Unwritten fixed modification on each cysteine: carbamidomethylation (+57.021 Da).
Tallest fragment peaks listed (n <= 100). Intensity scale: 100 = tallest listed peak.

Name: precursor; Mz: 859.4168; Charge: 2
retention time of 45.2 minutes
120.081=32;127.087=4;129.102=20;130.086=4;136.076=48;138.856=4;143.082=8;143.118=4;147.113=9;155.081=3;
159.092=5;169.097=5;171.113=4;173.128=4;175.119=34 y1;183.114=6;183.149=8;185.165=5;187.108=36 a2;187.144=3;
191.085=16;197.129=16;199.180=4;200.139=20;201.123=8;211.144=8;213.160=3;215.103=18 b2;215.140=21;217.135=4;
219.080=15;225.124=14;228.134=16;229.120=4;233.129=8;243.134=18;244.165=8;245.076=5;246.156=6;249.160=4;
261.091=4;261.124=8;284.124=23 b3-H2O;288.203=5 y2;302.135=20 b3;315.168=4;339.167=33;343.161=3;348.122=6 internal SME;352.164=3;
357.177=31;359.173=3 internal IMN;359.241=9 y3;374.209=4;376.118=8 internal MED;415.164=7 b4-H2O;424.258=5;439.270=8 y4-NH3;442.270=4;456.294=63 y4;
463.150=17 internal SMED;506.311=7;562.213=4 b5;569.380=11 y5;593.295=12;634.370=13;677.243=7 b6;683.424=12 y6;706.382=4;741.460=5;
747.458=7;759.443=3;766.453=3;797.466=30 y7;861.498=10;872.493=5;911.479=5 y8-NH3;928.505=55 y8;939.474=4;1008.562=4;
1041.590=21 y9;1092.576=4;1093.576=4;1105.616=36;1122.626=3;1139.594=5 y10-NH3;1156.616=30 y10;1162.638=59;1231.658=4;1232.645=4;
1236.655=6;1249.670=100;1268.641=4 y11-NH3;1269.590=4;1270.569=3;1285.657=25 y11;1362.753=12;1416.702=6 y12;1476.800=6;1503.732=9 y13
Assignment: DVSMEDIMNNLPALR
Posterior probability: 0.99
Not ruled out: none
Modifications: none
Precursor mass error: +0.9 ppm
Share of listed intensity explained: 38%
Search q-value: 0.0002
Precursor neutral mass: 1716.819 Da
Apparently also in the isolation window: ELNISGPFNIQFLAR (2+), giving b2 243.13, y2 246.16, b3 357.18, y4 506.31, y5 634.37, y6 747.46, y7 861.50, y8 1008.56, y9 1105.62, y10 1162.64, y11 1249.67, y12 1362.75, y13 1476.80

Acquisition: The digestion used trypsin. These are HCD spectra acquired on Q Exactive HF.